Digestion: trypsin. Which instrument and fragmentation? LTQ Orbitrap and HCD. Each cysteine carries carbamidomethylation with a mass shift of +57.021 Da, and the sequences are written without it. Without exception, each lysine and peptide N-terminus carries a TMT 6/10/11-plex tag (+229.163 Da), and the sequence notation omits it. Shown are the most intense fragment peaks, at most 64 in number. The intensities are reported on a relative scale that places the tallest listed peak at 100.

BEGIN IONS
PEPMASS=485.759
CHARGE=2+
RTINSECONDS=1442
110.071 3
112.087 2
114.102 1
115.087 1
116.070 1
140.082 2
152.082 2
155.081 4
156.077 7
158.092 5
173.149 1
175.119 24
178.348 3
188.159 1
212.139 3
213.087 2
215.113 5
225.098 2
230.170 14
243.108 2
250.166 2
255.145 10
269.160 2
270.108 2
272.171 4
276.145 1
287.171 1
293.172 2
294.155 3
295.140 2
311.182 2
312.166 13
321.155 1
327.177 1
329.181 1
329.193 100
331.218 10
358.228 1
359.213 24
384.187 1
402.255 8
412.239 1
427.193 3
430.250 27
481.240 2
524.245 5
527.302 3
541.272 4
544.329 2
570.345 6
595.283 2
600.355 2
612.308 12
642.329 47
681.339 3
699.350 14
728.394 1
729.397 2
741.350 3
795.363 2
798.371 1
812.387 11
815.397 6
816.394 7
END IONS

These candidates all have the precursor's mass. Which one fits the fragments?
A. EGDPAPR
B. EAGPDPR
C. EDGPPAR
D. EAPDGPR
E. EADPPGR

EAPDGPR, choice D. The b and y ions that match come to 5 for A, 7 for B, 3 for C, 10 for D and 7 for E.

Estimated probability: 0.99
Annotated peaks: 329.19 [y3] | 642.33 [b4] | 430.25 [b2] | 359.21 [b1] | 175.12 [y1] | 230.17 [tag ion] | 699.35 [b5] | 312.17 [y3-17] | 612.31 [y6] | 255.15 [y2-17] | 331.22 [a1] | 402.26 [a2] | 158.09 [y1-17] | 524.25 [y5-17] | 541.27 [y5] | 272.17 [y2] | 155.08 [internal GP] | 681.34 [b5-18] | 427.19 [y4-17] | 527.30 [b3] | 213.09 [internal PD] | 311.18 [y3-18] | 270.11 [internal PDG] | 112.09 [Imm-R-17] | 595.28 [y6-17] | 412.24 [b2-18]